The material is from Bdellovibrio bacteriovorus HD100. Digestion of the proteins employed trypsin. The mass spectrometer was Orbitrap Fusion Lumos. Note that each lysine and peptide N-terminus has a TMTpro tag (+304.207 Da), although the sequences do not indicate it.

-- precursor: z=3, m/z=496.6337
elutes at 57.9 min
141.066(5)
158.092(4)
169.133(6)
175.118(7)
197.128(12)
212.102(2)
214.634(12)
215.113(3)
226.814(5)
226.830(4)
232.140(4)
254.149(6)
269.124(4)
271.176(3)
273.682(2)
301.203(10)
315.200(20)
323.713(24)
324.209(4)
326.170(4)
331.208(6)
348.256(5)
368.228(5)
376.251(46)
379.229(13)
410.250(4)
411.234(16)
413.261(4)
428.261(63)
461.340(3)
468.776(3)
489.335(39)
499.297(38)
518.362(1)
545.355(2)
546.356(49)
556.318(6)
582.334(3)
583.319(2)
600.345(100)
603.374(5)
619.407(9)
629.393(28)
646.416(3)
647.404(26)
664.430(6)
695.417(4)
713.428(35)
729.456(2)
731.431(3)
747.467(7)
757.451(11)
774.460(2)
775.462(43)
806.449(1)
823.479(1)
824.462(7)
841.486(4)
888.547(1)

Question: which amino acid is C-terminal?
Arginine, i.e. R.

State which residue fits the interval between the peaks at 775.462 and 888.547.
Difference 113.085, in line with leucine or isoleucine (L/I) (residue mass 113.084).

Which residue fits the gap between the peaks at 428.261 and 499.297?
Between the peaks lies a gap of 71.036, matching alanine (A), for which the residue mass is 71.037.

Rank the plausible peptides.
ALGTQITAPVGR
Chance of being right: 0.99

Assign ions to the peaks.
158.09 -> y1-NH3, 169.13 -> int(PV-CO), 175.12 -> y1, 197.13 -> int(PV), 214.63 -> y4^2, 215.11 -> y2-NH3, 232.14 -> y2, 254.15 -> int(PVG), 331.21 -> y3, 348.26 -> a1, 376.25 -> b1, 410.25 -> y4-H2O, 411.23 -> y4-NH3, 428.26 -> y4, 461.34 -> a2, 489.34 -> b2, 499.30 -> y5, 518.36 -> a3, 546.36 -> b3, 582.33 -> y6-H2O, 583.32 -> y6-NH3, 600.35 -> y6, 619.41 -> a4, 629.39 -> b4-H2O, 647.40 -> b4, 695.42 -> y7-H2O, 713.43 -> y7, 747.47 -> a5, 757.45 -> b5-H2O, 775.46 -> b5, 823.48 -> y8-H2O, 824.46 -> y8-NH3, 841.49 -> y8, 888.55 -> b6

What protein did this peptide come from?
ATP synthase subunit beta (atpD, Q6MGM7), residues 76 to 87.

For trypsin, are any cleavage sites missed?
No missed cleavages.